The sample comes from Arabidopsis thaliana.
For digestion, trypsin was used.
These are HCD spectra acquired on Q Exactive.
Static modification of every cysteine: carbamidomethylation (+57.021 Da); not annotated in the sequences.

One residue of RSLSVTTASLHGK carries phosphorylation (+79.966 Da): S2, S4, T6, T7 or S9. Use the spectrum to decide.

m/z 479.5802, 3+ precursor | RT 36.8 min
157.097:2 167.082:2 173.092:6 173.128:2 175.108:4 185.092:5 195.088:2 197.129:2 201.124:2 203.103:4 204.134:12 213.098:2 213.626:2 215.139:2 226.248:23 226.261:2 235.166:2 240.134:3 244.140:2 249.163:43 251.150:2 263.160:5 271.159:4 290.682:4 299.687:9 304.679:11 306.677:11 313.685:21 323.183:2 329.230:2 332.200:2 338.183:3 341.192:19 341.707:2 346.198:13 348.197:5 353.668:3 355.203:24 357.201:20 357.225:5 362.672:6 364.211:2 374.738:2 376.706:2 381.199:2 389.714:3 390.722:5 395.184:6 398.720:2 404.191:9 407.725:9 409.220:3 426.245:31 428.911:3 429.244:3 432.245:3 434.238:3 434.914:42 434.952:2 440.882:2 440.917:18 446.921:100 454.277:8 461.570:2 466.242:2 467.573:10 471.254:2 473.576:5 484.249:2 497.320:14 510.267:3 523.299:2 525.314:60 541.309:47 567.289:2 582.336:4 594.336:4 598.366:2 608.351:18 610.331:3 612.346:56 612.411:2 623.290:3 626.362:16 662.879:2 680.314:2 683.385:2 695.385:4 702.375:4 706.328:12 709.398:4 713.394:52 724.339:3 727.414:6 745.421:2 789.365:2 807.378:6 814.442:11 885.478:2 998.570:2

The site is S4, that is, RSLS[Phospho]VTTASLHGK. There is a fit between b2 at 244.140 and b3 at 357.225 and S4, and none between b2 at 244.140 and b3 at 357.225 and S2. The evidence from y8^2 at 407.725, b5 at 623.290 and y8 at 814.442 fits S4 and not T6. The site that agrees with y7^2 at 357.201, y7 at 713.394 and y8 at 814.442 is S4 and not T7.

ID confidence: 0.99
Annotation:
204.134: y2
341.192: y3
454.277: y4
541.309: y5
271.159: y5^2
612.346: y6
306.677: y6^2
713.394: y7
357.201: y7^2
814.442: y8
407.725: y8^2
244.140: b2
357.225: b3
623.290: b5
724.339: b6
362.672: b6^2
323.183: y3-H2O
523.299: y5-H2O
594.336: y6-H2O
695.385: y7-H2O
348.197: y7-H2O^2
398.720: y8-H2O^2
426.245: b4-H3PO4
213.626: b4-H3PO4^2
525.314: b5-H3PO4
263.160: b5-H3PO4^2
626.362: b6-H3PO4
706.328: b6-H2O
313.685: b6-H3PO4^2
353.668: b6-H2O^2
727.414: b7-H3PO4
807.378: b7-H2O
364.211: b7-H3PO4^2
404.191: b7-H2O^2
885.478: b9-H3PO4
998.570: b10-H3PO4
329.230: a3
446.921: precursor-H3PO4^3
473.576: precursor-H2O^3
173.092: internal-TA
173.128: internal-SL-CO
175.108: internal-TT-CO
185.092: internal-TT-H2O
195.088: internal-HG
201.124: internal-SL
203.103: internal-TT
251.150: internal-LH
338.183: internal-SLH
409.220: internal-ASLH